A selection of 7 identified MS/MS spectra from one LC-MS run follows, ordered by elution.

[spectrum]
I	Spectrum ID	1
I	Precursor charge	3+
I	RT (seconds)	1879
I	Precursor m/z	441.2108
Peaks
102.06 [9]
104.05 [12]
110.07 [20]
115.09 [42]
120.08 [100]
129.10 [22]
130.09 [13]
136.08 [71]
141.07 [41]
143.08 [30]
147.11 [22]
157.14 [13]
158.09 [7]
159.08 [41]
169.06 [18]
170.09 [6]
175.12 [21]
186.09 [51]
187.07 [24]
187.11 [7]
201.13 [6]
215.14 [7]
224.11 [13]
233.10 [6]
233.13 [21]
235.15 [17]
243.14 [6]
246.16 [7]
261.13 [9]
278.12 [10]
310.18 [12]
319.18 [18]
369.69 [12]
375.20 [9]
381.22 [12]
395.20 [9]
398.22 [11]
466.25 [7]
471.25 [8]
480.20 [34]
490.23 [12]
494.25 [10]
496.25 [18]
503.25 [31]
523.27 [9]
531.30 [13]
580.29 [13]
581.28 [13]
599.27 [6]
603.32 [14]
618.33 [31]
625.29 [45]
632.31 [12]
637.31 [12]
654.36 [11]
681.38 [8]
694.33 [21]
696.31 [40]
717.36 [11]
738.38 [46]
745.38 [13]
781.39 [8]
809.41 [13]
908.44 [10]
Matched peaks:
| m/z | ion |
|---|---|
| 147.11 | y1 +K |
| 398.22 | y4 +GGH |
| 745.38 | y7 +TM[Oxidation]V |
| 908.44 | y8 +Y |
| 503.25 | y9²⁺ +P |
| 186.09 | b2 +AN |
| 129.10 | y1-H2O |
| 130.09 | y1-NH3 |
| 681.38 | y7-CH4SO |
| 471.25 | y9-CH4SO²⁺ |
| 494.25 | y9-H2O²⁺ |
| 169.06 | b2-NH3 |
| 158.09 | a2 |
| 104.05 | M immonium |
| 110.07 | H immonium |
| 136.08 | Y immonium |
Proposed sequence: ANMPYTM[Oxidation]VGGHK, 99%
Mass error: +11.4 ppm
Likely also present: YNIDEAR, charge 2, m/z 440.72; its peaks: y1 175.12, y2 246.16, b2 278.12, y3 375.20, y4 490.23, y5 603.32, y6 717.36

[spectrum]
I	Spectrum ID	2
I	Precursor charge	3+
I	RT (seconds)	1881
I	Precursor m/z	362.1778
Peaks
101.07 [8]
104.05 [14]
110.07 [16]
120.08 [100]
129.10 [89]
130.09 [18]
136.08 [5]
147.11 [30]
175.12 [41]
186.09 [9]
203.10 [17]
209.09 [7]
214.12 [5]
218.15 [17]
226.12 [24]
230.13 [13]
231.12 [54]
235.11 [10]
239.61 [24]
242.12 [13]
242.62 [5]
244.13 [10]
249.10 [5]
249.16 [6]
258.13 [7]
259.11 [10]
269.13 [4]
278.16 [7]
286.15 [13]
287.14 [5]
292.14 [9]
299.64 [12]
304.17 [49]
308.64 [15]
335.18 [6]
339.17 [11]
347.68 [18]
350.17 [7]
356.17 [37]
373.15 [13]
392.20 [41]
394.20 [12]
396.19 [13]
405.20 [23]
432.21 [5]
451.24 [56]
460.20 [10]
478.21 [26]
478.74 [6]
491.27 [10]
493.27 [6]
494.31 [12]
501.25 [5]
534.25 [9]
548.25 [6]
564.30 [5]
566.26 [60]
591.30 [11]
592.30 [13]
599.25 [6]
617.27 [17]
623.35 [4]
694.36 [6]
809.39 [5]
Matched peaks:
| m/z | ion |
|---|---|
| 175.12 | y1 +R |
| 304.17 | y2 +E |
| 451.24 | y3 +F |
| 226.12 | y3²⁺ |
| 566.26 | y4 +D |
| 694.36 | y5 +K |
| 347.68 | y5²⁺ |
| 809.39 | y6 +D |
| 405.20 | y6²⁺ |
| 478.74 | y7²⁺ +F |
| 286.15 | y2-H2O |
| 287.14 | y2-NH3 |
| 548.25 | y4-H2O |
| 339.17 | y5-NH3²⁺ |
| 396.19 | y6-H2O²⁺ |
| 258.13 | b2-H2O |
| 259.11 | b2-NH3 |
| 373.15 | b3-H2O |
| 501.25 | b4-H2O |
| 617.27 | b5-NH3 |
| 308.64 | b5-H2O²⁺ |
| 101.07 | a1 |
| 356.17 | p-H2O³⁺ |
| 244.13 | internal DK |
| 120.08 | F immonium |
Proposed sequence: QFDKDFER, 99%
Mass error: +12.0 ppm
Source protein: UPF0223 family protein (C122C_0301, A0A9Q3SUN0)
Location: 60-67

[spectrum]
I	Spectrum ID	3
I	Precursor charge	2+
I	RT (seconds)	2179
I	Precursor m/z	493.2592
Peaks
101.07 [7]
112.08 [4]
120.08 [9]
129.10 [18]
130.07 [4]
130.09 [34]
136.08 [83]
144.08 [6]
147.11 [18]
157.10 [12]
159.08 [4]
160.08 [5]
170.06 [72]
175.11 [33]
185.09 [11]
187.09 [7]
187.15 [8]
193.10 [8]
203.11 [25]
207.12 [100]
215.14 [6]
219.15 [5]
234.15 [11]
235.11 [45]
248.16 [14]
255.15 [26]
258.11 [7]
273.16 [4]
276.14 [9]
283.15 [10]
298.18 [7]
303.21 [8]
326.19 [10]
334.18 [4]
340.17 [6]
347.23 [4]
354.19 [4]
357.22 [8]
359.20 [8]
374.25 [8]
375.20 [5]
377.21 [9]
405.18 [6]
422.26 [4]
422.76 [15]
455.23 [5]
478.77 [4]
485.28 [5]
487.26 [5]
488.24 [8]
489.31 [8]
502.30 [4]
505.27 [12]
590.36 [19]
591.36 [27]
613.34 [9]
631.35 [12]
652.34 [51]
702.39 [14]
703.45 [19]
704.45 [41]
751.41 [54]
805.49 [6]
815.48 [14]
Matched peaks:
| m/z | ion |
|---|---|
| 147.11 | y1 +K |
| 248.16 | y2 +T |
| 377.21 | y3 +E |
| 505.27 | y4 +Q |
| 652.34 | y5 +F |
| 751.41 | y6 +V |
| 235.11 | b2 +AY |
| 334.18 | b3 +V |
| 129.10 | y1-H2O |
| 130.09 | y1-NH3 |
| 359.20 | y3-H2O |
| 487.26 | y4-H2O |
| 488.24 | y4-NH3 |
| 207.12 | a2 |
| 258.11 | internal QE |
| 276.14 | internal FQ |
| 405.18 | internal FQE |
| 101.07 | Q immonium |
| 120.08 | F immonium |
| 136.08 | Y immonium |
Proposed sequence: AYVFQETK, 99%
Mass error: +12.4 ppm

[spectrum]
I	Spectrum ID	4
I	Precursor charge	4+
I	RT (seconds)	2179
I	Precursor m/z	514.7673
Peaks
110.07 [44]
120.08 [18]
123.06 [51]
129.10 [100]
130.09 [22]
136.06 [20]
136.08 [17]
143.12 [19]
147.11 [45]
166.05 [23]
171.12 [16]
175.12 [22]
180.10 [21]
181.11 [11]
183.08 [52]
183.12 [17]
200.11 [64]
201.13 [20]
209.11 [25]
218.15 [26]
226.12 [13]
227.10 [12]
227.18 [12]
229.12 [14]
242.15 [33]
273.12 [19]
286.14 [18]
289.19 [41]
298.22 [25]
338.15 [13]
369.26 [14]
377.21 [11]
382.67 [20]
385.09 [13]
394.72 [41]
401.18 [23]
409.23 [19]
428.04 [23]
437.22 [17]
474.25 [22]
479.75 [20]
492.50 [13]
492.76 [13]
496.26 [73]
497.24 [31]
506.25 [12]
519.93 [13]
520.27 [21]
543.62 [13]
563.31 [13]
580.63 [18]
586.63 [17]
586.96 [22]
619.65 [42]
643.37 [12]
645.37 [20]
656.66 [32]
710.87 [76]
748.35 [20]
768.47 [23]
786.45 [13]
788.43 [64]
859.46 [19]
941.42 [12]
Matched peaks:
| m/z | ion |
|---|---|
| 147.11 | y1 +K |
| 377.21 | y3 +TE |
| 563.31 | y5 +SV |
| 788.43 | y7 +PQ |
| 394.72 | y7²⁺ |
| 710.87 | y12²⁺ |
| 474.25 | y12³⁺ |
| 519.93 | y13³⁺ +H |
| 543.62 | y14³⁺ +A |
| 586.63 | y15³⁺ +E |
| 619.65 | y16³⁺ +V |
| 200.11 | b2 +AQ |
| 129.10 | y1-H2O |
| 130.09 | y1-NH3 |
| 180.10 | y3-H2O²⁺ |
| 183.08 | b2-NH3 |
| 338.15 | internal EAH |
| 437.22 | internal VEAH |
| 110.07 | H immonium |
| 120.08 | F immonium |
| 520.27 | y13³⁺ 13C |
| 586.96 | y15³⁺ 13C |
Proposed sequence: AQVEAHPEMFKPQSVTEK, 99%
Mass error: +14.8 ppm

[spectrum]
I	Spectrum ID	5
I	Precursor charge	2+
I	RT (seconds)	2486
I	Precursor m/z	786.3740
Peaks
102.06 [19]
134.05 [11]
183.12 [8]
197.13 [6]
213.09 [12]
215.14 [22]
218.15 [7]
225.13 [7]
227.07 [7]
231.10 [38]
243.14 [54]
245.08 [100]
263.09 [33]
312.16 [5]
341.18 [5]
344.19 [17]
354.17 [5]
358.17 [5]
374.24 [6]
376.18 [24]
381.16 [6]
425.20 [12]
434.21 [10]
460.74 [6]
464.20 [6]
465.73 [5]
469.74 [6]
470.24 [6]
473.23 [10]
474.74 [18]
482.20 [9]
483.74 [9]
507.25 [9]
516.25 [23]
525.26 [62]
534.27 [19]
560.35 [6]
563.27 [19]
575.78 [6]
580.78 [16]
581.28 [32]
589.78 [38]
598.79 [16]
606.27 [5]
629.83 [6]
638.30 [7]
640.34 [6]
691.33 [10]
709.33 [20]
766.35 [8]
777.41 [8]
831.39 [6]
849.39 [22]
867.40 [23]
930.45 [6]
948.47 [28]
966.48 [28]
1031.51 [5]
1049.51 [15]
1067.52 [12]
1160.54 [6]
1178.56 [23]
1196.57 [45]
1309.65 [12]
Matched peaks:
| m/z | ion |
|---|---|
| 134.05 | y1 +D |
| 263.09 | y2 +E |
| 376.18 | y3 +I |
| 606.27 | y5 +TE |
| 381.16 | b4 |
| 482.20 | b5 +T |
| 581.28 | b6 +V |
| 638.30 | b7 +G |
| 709.33 | b8 +A |
| 766.35 | b9 +G |
| 867.40 | b10 +T |
| 434.21 | b10²⁺ |
| 966.48 | b11 +V |
| 483.74 | b11²⁺ |
| 1067.52 | b12 +T |
| 534.27 | b12²⁺ |
| 1196.57 | b13 +E |
| 598.79 | b13²⁺ |
| 1309.65 | b14 +I |
| 245.08 | y2-H2O |
| 358.17 | y3-H2O |
| 464.20 | b5-H2O |
| 563.27 | b6-H2O |
| 691.33 | b8-H2O |
| 849.39 | b10-H2O |
| 425.20 | b10-H2O²⁺ |
| 948.47 | b11-H2O |
| 474.74 | b11-H2O²⁺ |
| 1049.51 | b12-H2O |
| 525.26 | b12-H2O²⁺ |
| 1178.56 | b13-H2O |
| 589.78 | b13-H2O²⁺ |
| 102.06 | a1 |
| 213.09 | internal TE-H2O |
| 215.14 | internal EI-CO |
| 225.13 | internal EI-H2O |
| 231.10 | internal TE |
| 243.14 | internal EI |
| 344.19 | internal TEI |
| 473.23 | internal TEIE |
Proposed sequence: EGGHTVGAGTVTEIED, 99%
Mass error: +14.2 ppm

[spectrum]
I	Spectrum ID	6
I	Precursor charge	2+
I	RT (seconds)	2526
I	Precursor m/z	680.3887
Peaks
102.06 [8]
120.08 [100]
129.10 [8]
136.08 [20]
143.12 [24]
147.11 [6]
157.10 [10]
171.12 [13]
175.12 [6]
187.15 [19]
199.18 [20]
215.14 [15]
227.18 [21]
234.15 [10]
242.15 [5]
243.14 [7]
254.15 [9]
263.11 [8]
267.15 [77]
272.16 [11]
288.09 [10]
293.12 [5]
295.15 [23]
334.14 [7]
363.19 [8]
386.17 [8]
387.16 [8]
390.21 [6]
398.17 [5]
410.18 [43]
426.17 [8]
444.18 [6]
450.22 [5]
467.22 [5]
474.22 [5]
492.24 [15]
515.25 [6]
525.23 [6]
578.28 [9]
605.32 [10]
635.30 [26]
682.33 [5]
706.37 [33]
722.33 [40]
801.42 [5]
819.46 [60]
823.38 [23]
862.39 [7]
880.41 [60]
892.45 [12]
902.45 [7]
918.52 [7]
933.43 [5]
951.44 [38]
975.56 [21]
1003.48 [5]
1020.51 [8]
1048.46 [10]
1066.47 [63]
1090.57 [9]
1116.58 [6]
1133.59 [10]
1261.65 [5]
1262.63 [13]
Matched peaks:
| m/z | ion |
|---|---|
| 147.11 | y1 +K |
| 363.19 | y3 +TD |
| 450.22 | y4 +S |
| 892.45 | y8 |
| 1020.51 | y9 +Q |
| 1133.59 | y10 +L |
| 227.18 | b2 +LL |
| 129.10 | y1-H2O |
| 1003.48 | y9-NH3 |
| 1116.58 | y10-NH3 |
| 199.18 | a2 |
Proposed sequence: LLLQNSQLSTDK, 90%
Mass error: +16.4 ppm
Source protein: DUF1129 domain-containing protein (C122C_0778, A0A9Q3SYD5)
Location: 22-33
Likely also present: FFDAGTSGGMSGAR, charge 2, m/z 680.80; its peaks: y1 175.12, b2 295.15, y4 390.21, b3 410.18, y6 578.28, y7 635.30, y8 722.33, y9 823.38, y10 880.41, y11 951.44, y12 1066.47

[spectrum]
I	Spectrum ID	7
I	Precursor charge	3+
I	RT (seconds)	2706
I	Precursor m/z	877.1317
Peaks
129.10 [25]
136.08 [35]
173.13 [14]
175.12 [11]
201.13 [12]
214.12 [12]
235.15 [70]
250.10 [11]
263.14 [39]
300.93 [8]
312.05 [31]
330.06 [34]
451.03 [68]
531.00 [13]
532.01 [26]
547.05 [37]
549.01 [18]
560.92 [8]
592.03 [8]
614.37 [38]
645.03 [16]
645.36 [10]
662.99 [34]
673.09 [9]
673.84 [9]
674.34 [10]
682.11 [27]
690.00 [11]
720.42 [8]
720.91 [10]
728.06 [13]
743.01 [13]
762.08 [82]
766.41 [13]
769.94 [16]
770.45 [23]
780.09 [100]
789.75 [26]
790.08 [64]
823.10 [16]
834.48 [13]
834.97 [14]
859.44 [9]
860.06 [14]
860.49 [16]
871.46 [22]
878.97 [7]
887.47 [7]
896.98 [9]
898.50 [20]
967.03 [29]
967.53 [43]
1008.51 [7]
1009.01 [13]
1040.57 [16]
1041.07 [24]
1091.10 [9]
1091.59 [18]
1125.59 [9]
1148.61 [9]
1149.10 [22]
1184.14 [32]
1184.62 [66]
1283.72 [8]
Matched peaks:
| m/z | ion |
|---|---|
| 175.12 | y1 +R |
| 614.37 | y6 |
| 887.47 | y9 +GTD |
| 1283.72 | y13 |
| 720.42 | y14²⁺ +R |
| 769.94 | y15²⁺ +V |
| 834.48 | y16²⁺ +E |
| 898.50 | y17²⁺ +Q |
| 967.03 | y18²⁺ +H |
| 1040.57 | y19²⁺ +F |
| 1091.10 | y20²⁺ +T |
| 1148.61 | y21²⁺ +D |
| 1184.14 | y22²⁺ +A |
| 789.75 | y22³⁺ |
| 263.14 | b2 +YV |
| 673.84 | b11²⁺ |
| 1008.51 | b18²⁺ |
| 235.15 | a2 |
| 871.46 | p-NH3³⁺ |
| 136.08 | Y immonium |
| 674.34 | b11²⁺ 13C |
| 720.91 | y14²⁺ 13C |
| 770.45 | y15²⁺ 13C |
| 790.08 | y22³⁺ 13C |
| 967.53 | y18²⁺ 13C |
| 1009.01 | b18²⁺ 13C |
| 1041.07 | y19²⁺ 13C |
| 1091.59 | y20²⁺ 13C |
| 1149.10 | y21²⁺ 13C |
Proposed sequence: YVADTFHQEVRPISVGTDAPASIR, 90%
Mass error: +16.6 ppm

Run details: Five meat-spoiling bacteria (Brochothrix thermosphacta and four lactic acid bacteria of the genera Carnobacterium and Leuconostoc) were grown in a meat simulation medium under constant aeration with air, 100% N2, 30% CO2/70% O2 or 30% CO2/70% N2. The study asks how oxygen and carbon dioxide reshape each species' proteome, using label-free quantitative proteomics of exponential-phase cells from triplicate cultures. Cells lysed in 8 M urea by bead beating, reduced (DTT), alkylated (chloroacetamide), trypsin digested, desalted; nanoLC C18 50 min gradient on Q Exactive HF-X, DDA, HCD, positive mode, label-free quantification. Conditions of this sample: material: bacterial cells; medium: meat simulation medium; time: exponential growth phase. The enzyme used for digestion was trypsin. Fragmentation: HCD; instrument: Q Exactive HF-X.